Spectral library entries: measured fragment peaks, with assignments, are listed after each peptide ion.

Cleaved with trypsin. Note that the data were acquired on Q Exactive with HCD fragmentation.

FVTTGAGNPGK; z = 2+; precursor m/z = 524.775
120.08, 100% (F immonium)
129.10, 42% (y1-H2O)
130.09, 26% (y1-NH3)
130.10, 2%
136.08, 75%
143.08, 2%
147.11, 33% (y1)
150.05, 2%
155.08, 3% (PG internal)
157.10, 4%
157.11, 2%
157.13, 2%
158.08, 3%
158.09, 8%
173.09, 2%
175.11, 4% (TT-CO internal)
175.12, 18%
185.09, 6% (TT-H2O internal)
186.12, 5% (y2-H2O)
187.11, 4% (y2-NH3)
193.10, 4%
195.08, 2%
197.09, 5%
201.12, 4% (VT internal)
203.10, 2% (TT internal)
204.13, 8% (y2)
207.11, 27%
209.09, 2%
212.10, 1% (NP internal)
215.10, 11%
219.15, 65% (a2)
229.13, 5% (b2-H2O)
230.11, 2% (TGA internal)
234.14, 2%
235.11, 5%
240.13, 2%
242.11, 4%
247.14, 17% (b2)
261.16, 2%
262.16, 2%
283.18, 6% (y3-H2O)
287.15, 3%
292.17, 4%
300.13, 2% (GAGN internal)
300.16, 2%
301.19, 45% (y3)
310.18, 15%
329.19, 3%
330.18, 3% (b3-H2O)
332.13, 2%
332.16, 12%
348.19, 3% (b3)
350.17, 6%
353.18, 3%
363.22, 3%
367.20, 8%
370.69, 3%
377.18, 3%
378.17, 2%
383.69, 2%
391.21, 11%
398.20, 3% (y4-NH3)
398.73, 4%
407.24, 2%
415.23, 4% (y4)
455.22, 2% (y5-NH3)
460.22, 5%
466.21, 1%
467.19, 2%
472.25, 7% (y5)
484.22, 4%
485.20, 2%
496.28, 2%
502.23, 2%
503.29, 2%
506.26, 15% (b5)
509.28, 2%
515.78, 2% (precursor-H2O++)
543.29, 5% (y6)
560.32, 3%
573.33, 3%
583.29, 2% (y7-NH3)
600.31, 23% (y7)
614.30, 2%
632.32, 2%
640.34, 2%
657.37, 44%
683.34, 1% (y8-H2O)
701.36, 9% (y8)
703.39, 4%
731.38, 4%
774.43, 4%
784.40, 2% (y9-H2O)
785.38, 2% (y9-NH3)
796.44, 5%
802.41, 24% (y9)
845.46, 6%
873.46, 4%
891.48, 2%
901.48, 1% (y10)
Conf.: 99%